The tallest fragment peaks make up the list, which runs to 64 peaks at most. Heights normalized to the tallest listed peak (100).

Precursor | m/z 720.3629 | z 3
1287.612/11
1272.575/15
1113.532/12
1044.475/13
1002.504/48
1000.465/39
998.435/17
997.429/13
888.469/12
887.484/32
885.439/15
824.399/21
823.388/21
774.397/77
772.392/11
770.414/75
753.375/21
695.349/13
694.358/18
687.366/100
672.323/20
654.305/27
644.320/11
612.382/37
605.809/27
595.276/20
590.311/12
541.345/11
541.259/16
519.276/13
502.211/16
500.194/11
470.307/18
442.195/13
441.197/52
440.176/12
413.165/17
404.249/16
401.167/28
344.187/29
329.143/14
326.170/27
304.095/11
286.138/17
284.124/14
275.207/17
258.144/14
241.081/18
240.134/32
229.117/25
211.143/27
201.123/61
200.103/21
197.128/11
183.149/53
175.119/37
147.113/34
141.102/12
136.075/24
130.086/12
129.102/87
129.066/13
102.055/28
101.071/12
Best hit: EEEKGVVTN[Deamidated]GLDLSPADEKK
Estimated confidence: confident
Could also be: nothing close
Mods: deamidation on N9 | Theoretical neutral mass: 2158.0641 Da | Mass error: +1.3 ppm | Intensity explained: 45% | Bonds covered: 12 of 19 | Neutral mass: 2158.067 Da | Stretches of unproven order: E1-V6, V7-T8, N9-G10
Annotation: 102.06 (a1) | 129.10 (y1-H2O) | 130.09 (y1-NH3) | 147.11 (y1) | 241.08 (b2-H2O) | 275.21 (y2) | 284.12 (PAD internal) | 286.14 (N[Deamidated]GL internal) | 344.19 (y6^2+) | 401.17 (N[Deamidated]GLD internal) | 404.25 (y3) | 413.17 (PADE internal) | 519.28 (y4) | 541.26 (PADEK internal) | 590.31 (y5) | 644.32 (y12^2+) | 654.31 (b6-H2O) | 672.32 (b6) | 687.37 (y6) | 753.38 (b7-H2O) | 774.40 (y7) | 887.48 (y8) | 1002.50 (y9) | 1044.48 (b10) | 1272.58 (b12)

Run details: Sample source (organism): Homo sapiens. Post-mortem brain tissue from a person with dementia was separated by ultracentrifugation into soluble and aggregated (amyloidal plaque) protein fractions to profile their proteomes and protein deamidation. Tryptic peptides of each preparation were fractionated by ERLIC and each fraction analysed by LC-MS/MS. Digestion enzyme: trypsin. Precursors were fragmented using HCD.